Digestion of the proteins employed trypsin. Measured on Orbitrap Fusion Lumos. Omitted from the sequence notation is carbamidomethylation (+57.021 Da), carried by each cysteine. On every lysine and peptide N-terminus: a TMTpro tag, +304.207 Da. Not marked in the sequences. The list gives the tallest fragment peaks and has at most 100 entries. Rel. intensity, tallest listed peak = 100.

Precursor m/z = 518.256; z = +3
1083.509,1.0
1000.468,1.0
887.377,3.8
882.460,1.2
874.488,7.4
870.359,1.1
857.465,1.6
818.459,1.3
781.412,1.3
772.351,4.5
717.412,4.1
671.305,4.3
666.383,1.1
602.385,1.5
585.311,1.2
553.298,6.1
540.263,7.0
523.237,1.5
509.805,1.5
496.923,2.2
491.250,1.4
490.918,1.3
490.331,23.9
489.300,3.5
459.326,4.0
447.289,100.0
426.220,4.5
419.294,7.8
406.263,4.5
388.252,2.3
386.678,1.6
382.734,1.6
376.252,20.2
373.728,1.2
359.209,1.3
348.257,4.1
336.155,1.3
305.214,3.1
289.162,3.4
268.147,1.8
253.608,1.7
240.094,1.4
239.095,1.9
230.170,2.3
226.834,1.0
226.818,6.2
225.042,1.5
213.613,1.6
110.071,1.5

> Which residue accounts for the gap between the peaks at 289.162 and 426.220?
With a residue mass of 137.059, histidine (H) matches the gap of 137.058.

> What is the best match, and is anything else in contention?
{"TM(ox)LDTMNHGGR": 0.99}

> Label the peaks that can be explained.
289.162	y3
426.220	y4
213.613	y4^2+
540.263	y5
671.305	y6
336.155	y6^2+
772.351	y7
386.678	y7^2+
887.377	y8
1000.468	y9
406.263	b1
553.298	b2
666.383	b3
781.412	b4
882.460	b5
523.237	y5-NH3
870.359	y8-NH3
489.300	b2-CH4SO
602.385	b3-CH4SO
717.412	b4-CH4SO
818.459	b5-CH4SO
496.923	p-CH4SO^3+
110.071	imm(H)
305.214	intact tag